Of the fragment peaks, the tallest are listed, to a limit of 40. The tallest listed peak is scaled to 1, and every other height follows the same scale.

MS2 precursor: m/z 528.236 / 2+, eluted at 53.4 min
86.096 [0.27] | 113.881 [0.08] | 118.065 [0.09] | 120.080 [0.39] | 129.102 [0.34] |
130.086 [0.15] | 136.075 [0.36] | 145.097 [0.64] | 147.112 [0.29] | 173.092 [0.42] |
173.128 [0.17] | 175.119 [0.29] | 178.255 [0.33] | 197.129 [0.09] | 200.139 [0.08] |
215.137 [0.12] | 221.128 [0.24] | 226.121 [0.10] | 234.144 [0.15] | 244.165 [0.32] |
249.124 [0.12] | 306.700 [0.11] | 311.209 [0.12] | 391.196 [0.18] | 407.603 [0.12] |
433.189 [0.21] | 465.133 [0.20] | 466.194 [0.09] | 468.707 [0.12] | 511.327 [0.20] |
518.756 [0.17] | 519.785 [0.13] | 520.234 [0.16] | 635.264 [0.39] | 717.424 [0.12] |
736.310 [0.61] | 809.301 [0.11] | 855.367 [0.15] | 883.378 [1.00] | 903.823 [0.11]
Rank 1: TAFTDESER
Confidence: 0.99
Mods: none | Calculated monoisotopic mass: 1054.4567 Da | Explained intensity: 51% | Residues the ladder does not order: T1-A2, S7-E8
Labelled peaks: 120.080 -> Imm-F, 145.097 -> a(2), 173.092 -> b(2), 175.119 -> y(1), 221.128 -> FT-CO internal, 249.124 -> FT internal, 391.196 -> y(3), 433.189 -> y(7)-H2O++, 468.707 -> y(8)-H2O++, 520.234 -> y(4), 635.264 -> y(5), 736.310 -> y(6), 883.378 -> y(7)

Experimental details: Recorded for this sample: organism: Saccharomyces cerevisiae. Proteins were proteolysed with trypsin. Precursor fragmentation: HCD.